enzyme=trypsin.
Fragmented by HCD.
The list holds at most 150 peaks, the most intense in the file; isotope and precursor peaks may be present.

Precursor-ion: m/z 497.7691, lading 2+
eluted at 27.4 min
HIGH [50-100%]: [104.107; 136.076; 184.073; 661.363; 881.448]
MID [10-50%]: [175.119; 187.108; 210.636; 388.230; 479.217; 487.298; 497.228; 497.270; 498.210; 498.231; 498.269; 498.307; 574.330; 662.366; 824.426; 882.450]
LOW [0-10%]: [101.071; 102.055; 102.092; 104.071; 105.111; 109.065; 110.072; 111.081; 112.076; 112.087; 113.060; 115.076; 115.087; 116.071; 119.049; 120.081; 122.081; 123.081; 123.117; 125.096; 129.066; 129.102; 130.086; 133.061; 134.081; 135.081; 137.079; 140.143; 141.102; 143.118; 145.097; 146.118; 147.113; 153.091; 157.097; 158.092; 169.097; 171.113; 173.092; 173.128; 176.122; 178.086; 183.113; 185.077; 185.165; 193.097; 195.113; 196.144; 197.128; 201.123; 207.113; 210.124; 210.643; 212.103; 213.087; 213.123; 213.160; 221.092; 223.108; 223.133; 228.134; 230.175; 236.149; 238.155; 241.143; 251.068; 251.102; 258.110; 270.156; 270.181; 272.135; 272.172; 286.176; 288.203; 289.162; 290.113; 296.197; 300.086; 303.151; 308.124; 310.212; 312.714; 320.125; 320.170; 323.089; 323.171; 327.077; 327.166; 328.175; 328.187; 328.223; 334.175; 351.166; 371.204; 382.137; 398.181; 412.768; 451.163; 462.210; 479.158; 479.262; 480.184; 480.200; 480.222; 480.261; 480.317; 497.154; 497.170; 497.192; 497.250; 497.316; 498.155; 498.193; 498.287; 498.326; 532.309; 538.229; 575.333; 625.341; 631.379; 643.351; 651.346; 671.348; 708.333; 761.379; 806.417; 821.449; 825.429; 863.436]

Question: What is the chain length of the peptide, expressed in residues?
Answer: Residue count: 9.

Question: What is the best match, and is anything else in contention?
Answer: LGYSSVVNR
ID confidence: 99%

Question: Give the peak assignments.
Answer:
mz,ion
136.076,imm. Y
661.363,y6
881.448,y8
574.330,y5
187.108,internal-SV
824.426,y7
882.450,y8 isotope
175.119,y1
662.366,y6 isotope
388.230,y3
487.298,y4
193.097,internal-GY-CO
171.113,b2
223.108,internal-YS-CO
143.118,a2
825.429,y7 isotope
575.333,y5 isotope
251.102,internal-YS
272.135,y2-NH3
289.162,y2
286.176,internal-SVV
863.436,y8-H2O
158.092,y1-NH3
643.351,y6-H2O
334.175,b3
112.087,imm. R-NH3
371.204,y3-NH3
308.124,internal-GYS
137.079,imm. Y isotope
221.092,internal-GY
290.113,internal-GYS-H2O
806.417,y7-H2O
176.122,y1 isotope
169.097,internal-SV-H2O

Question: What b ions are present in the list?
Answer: b2 and b3.

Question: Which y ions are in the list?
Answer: y1, y2, y3, y4, y5, y6, y7 and y8.

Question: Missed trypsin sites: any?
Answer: No missed cleavages.